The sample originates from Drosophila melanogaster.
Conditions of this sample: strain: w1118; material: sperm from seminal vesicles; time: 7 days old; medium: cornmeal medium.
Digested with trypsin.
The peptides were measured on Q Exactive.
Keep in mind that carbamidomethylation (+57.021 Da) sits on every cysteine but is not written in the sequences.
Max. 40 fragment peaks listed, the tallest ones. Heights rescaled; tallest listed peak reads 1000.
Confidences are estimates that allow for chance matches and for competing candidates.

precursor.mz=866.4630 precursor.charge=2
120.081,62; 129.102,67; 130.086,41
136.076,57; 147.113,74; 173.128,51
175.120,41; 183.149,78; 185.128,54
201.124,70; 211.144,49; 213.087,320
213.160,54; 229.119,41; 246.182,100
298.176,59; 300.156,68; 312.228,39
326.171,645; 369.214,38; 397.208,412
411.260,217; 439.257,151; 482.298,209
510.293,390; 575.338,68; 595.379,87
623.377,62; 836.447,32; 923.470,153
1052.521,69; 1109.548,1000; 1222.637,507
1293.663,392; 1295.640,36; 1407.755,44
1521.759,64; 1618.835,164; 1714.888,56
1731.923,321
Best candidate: LPDIAIGESNFSLEVK, probability 99%
PTMs: none
Elemental formula: C78H126N18O26
Calculated mass: 1730.9091 Da
Precursor error: +1.4 ppm
Share of listed intensity explained: 94%
Backbone bonds with an ion: 12 of 15
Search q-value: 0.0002
Observed mass: 1730.911 Da
Residues the ladder does not order: N10-F11, S12-E14
Labelled peaks: 120.081 immonium F, 129.102 y1-18, 130.086 y1-17, 147.113 y1, 173.128 internal SL-28, 183.149 a2, 185.128 internal IA, 201.124 internal SL, 211.144 b2, 213.087 internal PD, 229.119 internal DI, 246.182 y2, 298.176 a3, 300.156 internal DIA, 326.171 b3, 397.208 internal PDIA, 411.260 a4, 439.257 b4, 482.298 a5, 510.293 b5, 575.338 y5, 595.379 a6, 623.377 b6, 836.447 y7, 923.470 y8, 1052.521 y9, 1109.548 y10, 1222.637 y11, 1293.663 y12, 1521.759 y14, 1618.835 y15, 1731.923 prec